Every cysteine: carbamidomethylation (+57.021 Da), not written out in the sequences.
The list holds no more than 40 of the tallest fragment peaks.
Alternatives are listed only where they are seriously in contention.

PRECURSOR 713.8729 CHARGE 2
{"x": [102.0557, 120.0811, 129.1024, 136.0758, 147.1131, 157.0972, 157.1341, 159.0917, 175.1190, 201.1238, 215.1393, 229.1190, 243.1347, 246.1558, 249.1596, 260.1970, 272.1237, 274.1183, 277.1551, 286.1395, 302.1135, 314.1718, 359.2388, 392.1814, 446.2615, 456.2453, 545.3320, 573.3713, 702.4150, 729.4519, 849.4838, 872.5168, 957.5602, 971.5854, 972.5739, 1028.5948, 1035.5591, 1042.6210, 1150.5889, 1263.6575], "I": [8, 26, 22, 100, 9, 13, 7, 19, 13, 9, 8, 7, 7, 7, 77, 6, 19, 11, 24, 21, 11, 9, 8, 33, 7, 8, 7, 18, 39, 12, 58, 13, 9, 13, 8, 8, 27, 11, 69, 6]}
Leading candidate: YLDWFETILAR
Certainty: 0.99
Modifications: none | Formula: C69H99N15O18 | Calculated monoisotopic mass: 1425.7293 Da | Precursor mass error: +1.4 ppm | Bonds covered: 8 of 10 | Source protein: Glutathione S-transferase (F7D13_13665, A0ABX6EM43) | Location: 144-154 | Measured neutral mass: 1425.731 Da | Residues whose order the peaks leave open: Y1-L2, T7-I8
Annotated peaks:
175.12	y1
246.16	y2
359.24	y3
573.37	y5
702.42	y6
849.48	y7
1035.56	y8
1150.59	y9
277.16	b2
392.18	b3
249.16	a2
201.12	int. LD-CO
215.14	int. TI
229.12	int. LD
274.12	int. DW-CO
302.11	int. DW
102.06	E immonium
120.08	F immonium
136.08	Y immonium
159.09	W immonium

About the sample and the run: Sample species: Methylocystis hydrogenophila. Sample details: strain: SC2; material: cells. The proteins underwent trypsin digestion. Measured on Q Exactive.